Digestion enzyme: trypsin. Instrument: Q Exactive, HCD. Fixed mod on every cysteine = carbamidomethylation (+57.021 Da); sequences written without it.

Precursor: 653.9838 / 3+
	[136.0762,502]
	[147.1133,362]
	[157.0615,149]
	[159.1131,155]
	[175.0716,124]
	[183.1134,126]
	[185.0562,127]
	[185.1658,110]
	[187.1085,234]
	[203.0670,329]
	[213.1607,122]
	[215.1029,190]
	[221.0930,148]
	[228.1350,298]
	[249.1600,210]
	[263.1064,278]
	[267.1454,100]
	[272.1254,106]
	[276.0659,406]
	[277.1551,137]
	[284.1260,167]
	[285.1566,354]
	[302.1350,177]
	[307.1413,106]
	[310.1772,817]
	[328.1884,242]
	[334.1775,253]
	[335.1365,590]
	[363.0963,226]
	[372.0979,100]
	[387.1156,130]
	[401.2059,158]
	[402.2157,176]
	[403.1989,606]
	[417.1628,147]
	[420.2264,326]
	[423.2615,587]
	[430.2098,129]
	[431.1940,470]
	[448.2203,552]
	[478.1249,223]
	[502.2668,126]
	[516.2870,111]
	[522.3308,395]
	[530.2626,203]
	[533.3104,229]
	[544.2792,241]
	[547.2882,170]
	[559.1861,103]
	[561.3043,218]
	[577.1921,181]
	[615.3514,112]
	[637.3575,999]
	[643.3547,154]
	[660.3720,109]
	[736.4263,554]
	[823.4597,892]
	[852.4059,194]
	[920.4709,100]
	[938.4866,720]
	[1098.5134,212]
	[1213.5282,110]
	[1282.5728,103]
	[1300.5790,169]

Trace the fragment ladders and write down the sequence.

Given a precursor m/z of 653.9838 and a charge of 3+, the neutral mass equals 1958.930 Da.

For the y series, read from the C-terminus and start from water plus a proton (19.018):
y1 147.1133: +128.0955 = K
y2 310.1772: +163.0639 = Y
y3 423.2615: +113.0843 = L/I
y4 522.3308: +99.0693 = V
y5 637.3575: +115.0267 = D
y6 736.4263: +99.0688 = V
y7 823.4597: +87.0334 = S
y8 938.4866: +115.0269 = D
y9 1098.5134: +160.0268 = C(+57.02)
y11 1300.5790: +202.0656 = tentatively A + M, or D + S, order unknown
Remaining mass between the last y ion and MH+: 659.36 = a stretch of undetermined residues

Here is the b series, read from the N-terminus and starting from a proton (1.007):
b2 228.1350: +227.1277 = tentatively A + R, or L/I + N, or Q + V, order unknown
b3 285.1566: +57.0216 = G
b4 448.2203: +163.0637 = Y
b5 561.3043: +113.0840 = L/I
b6 660.3720: +99.0677 = V

Together the steps give (227.1277 Da)GYLV(202.0656 Da)CDSVDVLYK, with each open stretch written as its mass. Read L as L or I.

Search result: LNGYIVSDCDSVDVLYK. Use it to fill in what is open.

LN accounts for the 227.1277 gap (calc. 227.127).
SD accounts for the 202.0656 gap (calc. 202.059).
Total: 1958.930 Da calculated, 1958.930 Da from the precursor.

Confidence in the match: 0.98
Interpreted peaks: 637.3575 -> y5, 823.4597 -> y7, 310.1772 -> y2, 938.4866 -> y8, 335.1365 -> internal NGY, 423.2615 -> y3, 736.4263 -> y6, 448.2203 -> b4, 136.0762 -> immonium Y, 431.1940 -> b4-NH3, 276.0659 -> internal DC, 522.3308 -> y4, 147.1133 -> y1, 285.1566 -> b3, 203.0670 -> internal SD, 420.2264 -> a4, 228.1350 -> b2, 334.1775 -> internal GYI, 328.1884 -> internal DVL, 544.2792 -> b5-NH3, 187.1085 -> internal VS, 533.3104 -> a5, 363.0963 -> internal SDC, 478.1249 -> internal SDCD, 561.3043 -> b5, 1098.5134 -> y9, 249.1600 -> internal YI-CO, 215.1029 -> internal VD, 302.1350 -> internal VSD, 1300.5790 -> y11, 284.1260 -> internal VSD-H2O, 401.2059 -> internal SVDV, 159.1131 -> internal VS-CO, 221.0930 -> internal GY, 417.1628 -> internal DSVD, 277.1551 -> internal YI, 430.2098 -> b4-H2O, 185.0562 -> internal SD-H2O, 175.0716 -> internal SD-CO, 213.1607 -> internal IV, 185.1658 -> internal IV-CO, 660.3720 -> b6, 1282.5728 -> y11-H2O, 920.4709 -> y8-H2O, 267.1454 -> b3-H2O